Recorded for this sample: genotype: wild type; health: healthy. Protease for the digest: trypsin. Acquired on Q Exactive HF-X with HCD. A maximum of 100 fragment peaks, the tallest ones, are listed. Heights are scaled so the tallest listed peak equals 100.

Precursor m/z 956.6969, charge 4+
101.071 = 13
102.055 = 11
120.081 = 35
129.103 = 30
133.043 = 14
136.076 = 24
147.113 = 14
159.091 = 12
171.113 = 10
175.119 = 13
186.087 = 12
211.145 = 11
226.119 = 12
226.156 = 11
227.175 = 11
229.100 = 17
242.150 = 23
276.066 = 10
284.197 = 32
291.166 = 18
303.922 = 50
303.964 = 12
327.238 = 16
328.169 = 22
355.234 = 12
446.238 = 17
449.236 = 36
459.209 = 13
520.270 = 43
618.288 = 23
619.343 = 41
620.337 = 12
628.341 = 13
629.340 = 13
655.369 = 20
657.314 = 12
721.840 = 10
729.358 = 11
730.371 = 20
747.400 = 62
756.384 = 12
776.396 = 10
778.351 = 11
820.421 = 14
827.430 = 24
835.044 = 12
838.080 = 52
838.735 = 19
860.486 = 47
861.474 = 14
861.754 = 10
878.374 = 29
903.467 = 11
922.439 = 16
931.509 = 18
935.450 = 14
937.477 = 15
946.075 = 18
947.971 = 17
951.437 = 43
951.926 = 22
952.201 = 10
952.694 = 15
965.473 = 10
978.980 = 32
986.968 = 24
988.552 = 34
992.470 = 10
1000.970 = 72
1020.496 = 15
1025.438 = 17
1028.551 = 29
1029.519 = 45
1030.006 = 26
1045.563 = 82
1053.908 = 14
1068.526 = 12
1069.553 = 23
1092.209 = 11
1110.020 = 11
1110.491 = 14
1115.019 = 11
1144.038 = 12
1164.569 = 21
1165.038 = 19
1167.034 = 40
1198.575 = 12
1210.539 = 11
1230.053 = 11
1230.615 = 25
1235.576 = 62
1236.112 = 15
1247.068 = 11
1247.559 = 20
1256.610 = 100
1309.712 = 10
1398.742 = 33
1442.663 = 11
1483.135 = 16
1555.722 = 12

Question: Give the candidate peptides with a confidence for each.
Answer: LRDEELAELEDELC(+57.02)KLTC(+57.02)DC(+57.02)TGQGGAIQVASAGSK
Confidence in the match: 0.99

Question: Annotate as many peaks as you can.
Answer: 101.071: Imm-Q, 102.055: Imm-E, 129.103: y1-H2O, 133.043: Imm-C(cam), 147.113: y1, 186.087: internal GGA, 242.150: internal GAI, 291.166: y3, 449.236: y5, 520.270: y6, 619.343: y7, 657.314: b11++, 721.840: b12++, 730.371: y8-NH3, 747.400: y8, 756.384: b6, 778.351: b19+++, 827.430: b7, 860.486: y9, 922.439: b15++, 931.509: y10, 946.075: b24+++, 952.201: prec-H2O++++, 978.980: b16++, 988.552: y11, 1020.496: b17-H2O++, 1028.551: y12-NH3, 1029.519: b17++, 1045.563: y12, 1069.553: b9, 1167.034: b19++, 1198.575: b10, 1247.068: b20++, 1247.559: y24-NH3++, 1442.663: b12, 1555.722: b13

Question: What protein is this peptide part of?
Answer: Tumor necrosis factor receptor type 1-associated DEATH domain protein (Tradd, Q3U0V2), residues 147 to 181.

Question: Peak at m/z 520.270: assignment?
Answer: m/z 520.270, ion y6, the last 6 residues (ASAGSK), charge 1+.

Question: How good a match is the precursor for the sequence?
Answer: The computed m/z is 956.7000; the error is therefore -3.3 ppm.